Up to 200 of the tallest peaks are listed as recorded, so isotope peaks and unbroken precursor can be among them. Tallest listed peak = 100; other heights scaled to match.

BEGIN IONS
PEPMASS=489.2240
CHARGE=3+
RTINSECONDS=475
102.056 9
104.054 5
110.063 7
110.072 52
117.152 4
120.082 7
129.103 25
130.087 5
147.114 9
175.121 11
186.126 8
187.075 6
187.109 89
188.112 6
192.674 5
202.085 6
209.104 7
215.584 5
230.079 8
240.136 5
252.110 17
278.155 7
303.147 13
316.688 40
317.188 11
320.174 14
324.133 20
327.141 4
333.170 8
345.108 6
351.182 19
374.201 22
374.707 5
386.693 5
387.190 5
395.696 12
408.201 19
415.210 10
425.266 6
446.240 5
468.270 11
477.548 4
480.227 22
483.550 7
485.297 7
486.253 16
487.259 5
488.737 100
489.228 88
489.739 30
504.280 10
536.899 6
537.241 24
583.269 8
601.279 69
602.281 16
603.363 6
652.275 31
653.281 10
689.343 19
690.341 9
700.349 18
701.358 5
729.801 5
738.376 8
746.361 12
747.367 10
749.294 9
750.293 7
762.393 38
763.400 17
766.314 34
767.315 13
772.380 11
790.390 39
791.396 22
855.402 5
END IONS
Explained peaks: 147.114 y1, 278.155 y2, 415.210 y3, 486.253 y4, 601.279 y5, 700.349 y6, 252.110 b2, 351.182 b3, 408.201 b4, 537.241 b5, 652.275 b6, 766.314 b7, 129.103 y1-H2O, 130.087 y1-NH3, 583.269 y5-H2O, 333.170 b3-H2O, 749.294 b7-NH3, 483.550 precursor-NH3^3, 324.133 DAH internal, 102.056 immonium E, 104.054 immonium M, 110.072 immonium H, 487.259 y4 isotope, 602.281 y5 isotope, 653.281 b6 isotope, 701.358 y6 isotope, 750.293 b7-NH3 isotope, 767.315 b7 isotope
Putative peptide: HNVGEDNVDAHMK (0.99)
Mods: none
Calculated monoisotopic mass: 1464.6416 Da
Bonds covered: 11 of 12
Protein: Secondary thiamine-phosphate synthase enzyme (C3Y92_12120, A0A4P6HMR6)
Residues: 81-93
Neutral mass: 1464.650 Da
Residues the ladder does not order: H1-N2

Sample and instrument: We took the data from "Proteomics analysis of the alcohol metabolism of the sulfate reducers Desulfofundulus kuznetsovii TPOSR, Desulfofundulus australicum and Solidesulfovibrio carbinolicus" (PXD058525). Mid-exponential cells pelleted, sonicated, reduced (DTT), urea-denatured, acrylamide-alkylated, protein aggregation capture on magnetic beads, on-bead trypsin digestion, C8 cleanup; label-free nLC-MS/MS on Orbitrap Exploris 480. Sample details: material: cells; genotype: wild type; treatment: electron donor: ethanol; dose: 20 mM; medium: sulfate basal medium with cobalt and vitamin B12; time: mid-exponential phase. Enzyme: trypsin. Instrument: Orbitrap Exploris 480; fragmentation: HCD.